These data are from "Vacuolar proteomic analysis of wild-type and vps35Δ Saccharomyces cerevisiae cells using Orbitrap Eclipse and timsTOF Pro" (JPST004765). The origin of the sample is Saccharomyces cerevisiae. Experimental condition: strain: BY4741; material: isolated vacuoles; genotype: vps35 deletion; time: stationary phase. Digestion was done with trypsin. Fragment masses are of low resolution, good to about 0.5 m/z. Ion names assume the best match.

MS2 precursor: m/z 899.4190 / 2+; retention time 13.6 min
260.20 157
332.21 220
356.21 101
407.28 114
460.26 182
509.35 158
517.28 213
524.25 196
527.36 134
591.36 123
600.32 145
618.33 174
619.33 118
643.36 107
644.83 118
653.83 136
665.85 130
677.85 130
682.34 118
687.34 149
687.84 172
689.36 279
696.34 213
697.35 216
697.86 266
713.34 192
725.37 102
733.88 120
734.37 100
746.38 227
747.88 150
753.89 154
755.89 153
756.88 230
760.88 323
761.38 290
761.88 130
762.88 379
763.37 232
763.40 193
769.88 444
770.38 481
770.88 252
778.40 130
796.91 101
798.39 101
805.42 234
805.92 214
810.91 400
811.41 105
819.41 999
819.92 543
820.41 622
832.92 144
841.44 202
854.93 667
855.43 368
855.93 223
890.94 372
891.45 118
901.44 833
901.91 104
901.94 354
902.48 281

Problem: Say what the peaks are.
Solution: y_3 +VAA at 260.20; y_4 +F at 407.28; b_3 +MIS at 332.21; b_4 +Q at 460.26; b_5 +G at 517.28; b_6 +T at 618.33; b_7 +A at 689.36; b_8 +G at 746.38; b_15++ at 769.88; b_16++ +V at 819.41; b_17++ +A at 854.93; b_6-H2O at 600.32

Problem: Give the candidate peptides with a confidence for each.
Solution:
1) MISQGTAGEGDKDTFVAA | near certain, 99%

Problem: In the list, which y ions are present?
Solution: y3 and y4.

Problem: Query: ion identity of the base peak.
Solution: Identity of m/z 819.41: b_16++ - the first 16 residues (MISQGTAGEGDKDTFV), charge 2+.

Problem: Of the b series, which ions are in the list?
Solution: b3, b4, b5, b6, b7, b8, b15, b16 and b17.